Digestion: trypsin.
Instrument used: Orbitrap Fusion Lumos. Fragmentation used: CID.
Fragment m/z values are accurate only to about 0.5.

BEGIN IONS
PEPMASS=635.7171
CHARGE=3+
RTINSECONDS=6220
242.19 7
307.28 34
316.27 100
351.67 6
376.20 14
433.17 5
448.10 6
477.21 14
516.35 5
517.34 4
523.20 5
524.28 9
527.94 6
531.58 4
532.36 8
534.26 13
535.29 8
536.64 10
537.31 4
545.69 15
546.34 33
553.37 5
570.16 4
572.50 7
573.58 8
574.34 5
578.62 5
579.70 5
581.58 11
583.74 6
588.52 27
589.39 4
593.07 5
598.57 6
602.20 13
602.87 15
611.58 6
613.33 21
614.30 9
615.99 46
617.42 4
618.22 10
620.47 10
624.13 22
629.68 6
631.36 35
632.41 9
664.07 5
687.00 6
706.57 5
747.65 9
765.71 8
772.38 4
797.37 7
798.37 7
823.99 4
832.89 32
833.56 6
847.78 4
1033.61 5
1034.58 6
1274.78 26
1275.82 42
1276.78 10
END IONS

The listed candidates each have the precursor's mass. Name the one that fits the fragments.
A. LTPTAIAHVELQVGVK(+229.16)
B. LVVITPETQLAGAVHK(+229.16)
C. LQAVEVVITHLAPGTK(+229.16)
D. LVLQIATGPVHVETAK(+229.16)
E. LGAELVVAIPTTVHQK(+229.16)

Answer C: LQAVEVVITHLAPGTK(+229.16). The b and y ion matches total 11 for A, 3 for B, 15 for C, 3 for D and 5 for E.

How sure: 0.99
Peak annotations:
316.27 y4++
631.36 y4
832.89 y14++
1274.78 b12
613.33 y4-H2O
545.69 b10++
477.21 y2 or b9++
376.20 y1
602.20 b11++
534.26 y3
632.41 y4 13C
524.28 b5-NH3
747.65 y12++
242.19 b2
351.67 y5++
583.74 y9++
516.35 y3-H2O
523.20 b5-H2O